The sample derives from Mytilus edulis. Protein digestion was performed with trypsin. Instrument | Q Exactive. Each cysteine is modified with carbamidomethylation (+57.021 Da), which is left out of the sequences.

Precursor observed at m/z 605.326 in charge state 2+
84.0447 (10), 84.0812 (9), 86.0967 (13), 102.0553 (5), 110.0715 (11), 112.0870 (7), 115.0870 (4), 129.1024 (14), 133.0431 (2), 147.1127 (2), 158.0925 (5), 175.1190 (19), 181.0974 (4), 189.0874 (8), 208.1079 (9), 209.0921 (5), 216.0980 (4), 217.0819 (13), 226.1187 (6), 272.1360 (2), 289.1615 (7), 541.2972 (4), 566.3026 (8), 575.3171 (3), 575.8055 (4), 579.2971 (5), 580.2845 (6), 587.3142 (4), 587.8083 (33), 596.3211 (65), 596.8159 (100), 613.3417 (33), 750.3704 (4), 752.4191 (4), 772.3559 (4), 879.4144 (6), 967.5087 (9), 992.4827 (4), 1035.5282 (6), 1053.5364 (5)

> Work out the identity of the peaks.
175.12 is y(1), 289.16 is y(3), 613.34 is y(6), 541.30 is y(10)++, 226.12 is b(2), 1035.53 is b(10), 158.09 is y(1)-NH3, 272.14 is y(3)-NH3, 752.42 is y(7)-NH3, 967.51 is y(9)-NH3, 208.11 is b(2)-H2O, 209.09 is b(2)-NH3, 579.30 is b(5)-H2O, 580.28 is b(5)-NH3, 596.32 is prec-H2O++, 596.82 is prec-NH3++, 216.10 is SQ internal, 566.30 is PSQRP internal, 84.04 is immonium Q-NH3, 112.09 is immonium R-NH3

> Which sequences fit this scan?
QPSQRPQVGGR
Confidence: secure, 99%

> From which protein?
non-specific serine/threonine protein kinase (MEDL_3697, A0A8S3Q152), residues 86 to 96 (shared; other genes: 1).

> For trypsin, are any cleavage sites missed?
Zero.

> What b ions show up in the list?
b2 and b10.